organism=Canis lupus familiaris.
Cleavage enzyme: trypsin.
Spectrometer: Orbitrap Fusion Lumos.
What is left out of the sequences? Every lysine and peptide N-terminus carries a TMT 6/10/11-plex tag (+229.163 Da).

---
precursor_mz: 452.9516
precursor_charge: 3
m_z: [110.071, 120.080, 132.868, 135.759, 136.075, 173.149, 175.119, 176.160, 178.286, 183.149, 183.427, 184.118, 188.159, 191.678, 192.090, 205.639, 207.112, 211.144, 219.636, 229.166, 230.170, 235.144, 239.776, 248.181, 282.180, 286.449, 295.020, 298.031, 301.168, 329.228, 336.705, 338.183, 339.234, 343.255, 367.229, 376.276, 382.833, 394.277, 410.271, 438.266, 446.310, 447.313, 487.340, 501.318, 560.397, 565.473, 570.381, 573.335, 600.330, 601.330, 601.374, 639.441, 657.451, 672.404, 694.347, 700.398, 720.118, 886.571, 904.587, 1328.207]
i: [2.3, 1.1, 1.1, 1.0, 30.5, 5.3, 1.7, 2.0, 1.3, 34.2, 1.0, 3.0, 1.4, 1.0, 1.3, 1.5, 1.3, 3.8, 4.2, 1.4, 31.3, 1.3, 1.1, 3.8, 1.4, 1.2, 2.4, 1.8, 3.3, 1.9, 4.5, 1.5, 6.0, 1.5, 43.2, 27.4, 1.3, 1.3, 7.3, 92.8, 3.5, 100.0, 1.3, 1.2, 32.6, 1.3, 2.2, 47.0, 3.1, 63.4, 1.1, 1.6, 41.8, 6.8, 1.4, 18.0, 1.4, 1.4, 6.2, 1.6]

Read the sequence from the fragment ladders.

The neutral mass calculated from the precursor m/z 452.9516 and charge 3+ is 1355.833 Da.

From the C-terminus, the y series, with water plus one proton (19.018) as its origin:
y1 376.276: +357.258 = K(+229.16)
y2 447.313: +71.037 = A
y3 560.397: +113.084 = L/I
y4 657.451: +97.054 = P
Whole peptide (MH+) minus the last y ion: 699.39 = unidentified residues

The b series is read from the N-terminus and starts from a proton (1.007):
b1 367.229: +366.222 = H with the terminal +229.16
b2 438.266: +71.037 = A
b3 601.330: +163.064 = Y
b4 700.398: +99.068 = V

The matched peptide reads HAYVPIAK and has a calculated mass of 1355.833 Da. The ladders do not distinguish L from I.

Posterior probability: 99%
What each peak is:
- imm H, 110.07
- imm Y, 136.08
- int(PI-CO), 183.15
- b1 2+, 184.12
- int(PI), 211.14
- b2 2+, 219.64
- whole tag, 230.17
- int(PIA), 282.18
- b3 2+, 301.17
- y4 2+, 329.23
- a1, 339.23
- b1, 367.23
- y1, 376.28
- a2, 410.27
- b2, 438.27
- y2, 447.31
- y3, 560.40
- a3, 573.34
- b3, 601.33
- y4-H2O, 639.44
- y4, 657.45
- a4, 672.40
- b4, 700.40